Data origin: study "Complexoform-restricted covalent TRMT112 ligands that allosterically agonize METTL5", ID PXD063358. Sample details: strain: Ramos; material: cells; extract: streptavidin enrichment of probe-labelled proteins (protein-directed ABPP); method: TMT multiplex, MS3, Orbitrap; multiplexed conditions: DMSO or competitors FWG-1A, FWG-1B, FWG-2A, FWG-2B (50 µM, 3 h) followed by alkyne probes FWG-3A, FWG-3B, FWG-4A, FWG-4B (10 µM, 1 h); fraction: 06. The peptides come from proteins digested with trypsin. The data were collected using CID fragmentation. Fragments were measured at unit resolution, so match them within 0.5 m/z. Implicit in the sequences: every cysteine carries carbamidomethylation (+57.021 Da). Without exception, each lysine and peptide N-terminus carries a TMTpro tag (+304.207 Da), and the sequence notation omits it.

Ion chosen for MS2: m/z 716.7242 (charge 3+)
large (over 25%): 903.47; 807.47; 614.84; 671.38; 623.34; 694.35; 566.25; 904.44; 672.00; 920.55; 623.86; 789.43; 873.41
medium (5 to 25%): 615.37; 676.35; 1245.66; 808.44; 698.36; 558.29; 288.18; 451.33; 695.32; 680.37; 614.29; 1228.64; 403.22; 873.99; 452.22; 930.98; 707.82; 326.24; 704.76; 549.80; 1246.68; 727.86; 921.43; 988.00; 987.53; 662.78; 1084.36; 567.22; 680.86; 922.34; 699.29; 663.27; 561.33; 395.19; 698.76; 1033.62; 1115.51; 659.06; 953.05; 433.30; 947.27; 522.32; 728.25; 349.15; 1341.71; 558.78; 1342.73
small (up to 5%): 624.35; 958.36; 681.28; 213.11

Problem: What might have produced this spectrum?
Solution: {"QQDLNPDLILQYDIR": 0.99}

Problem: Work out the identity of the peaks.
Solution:
- y2, 288.18
- y3, 403.22
- y4, 566.25
- y5, 694.35
- y6, 807.47
- y7, 920.55
- y8, 1033.62
- y10, 1245.66
- y10^2, 623.34
- y11^2, 680.37
- b1, 433.30
- b2, 561.33
- b3, 676.35
- b4, 789.43
- b5, 903.47
- b7, 1115.51
- b7^2, 558.29
- b8, 1228.64
- b8^2, 614.84
- b9, 1341.71
- b9^2, 671.38
- b12^2, 873.41
- b13^2, 930.98
- b14^2, 988.00
- b10^2 or y12-H2O^2, 727.86
- y4 iso1, 567.22
- y5 iso1, 695.32
- y6 iso1, 808.44
- b5 iso1, 904.44
- y7 iso1, 921.43
- y10 iso1, 1246.68